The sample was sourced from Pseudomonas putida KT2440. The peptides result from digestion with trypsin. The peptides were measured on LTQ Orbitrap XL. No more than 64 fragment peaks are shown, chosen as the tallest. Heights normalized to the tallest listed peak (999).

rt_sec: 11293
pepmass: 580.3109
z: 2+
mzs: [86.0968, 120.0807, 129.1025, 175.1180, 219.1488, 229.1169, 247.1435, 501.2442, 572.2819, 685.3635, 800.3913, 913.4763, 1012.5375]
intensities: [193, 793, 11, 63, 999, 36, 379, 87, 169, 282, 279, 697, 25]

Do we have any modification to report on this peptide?
No modification to report.

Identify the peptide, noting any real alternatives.
1) FVLDLAYYR (99%)

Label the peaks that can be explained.
219.1488: a(2), 120.0807: immonium F, 913.4763: y(7), 247.1435: b(2), 685.3635: y(5), 800.3913: y(6), 86.0968: immonium L/I, 572.2819: y(4), 501.2442: y(3), 175.1180: y(1), 229.1169: int. LD, 1012.5375: y(8)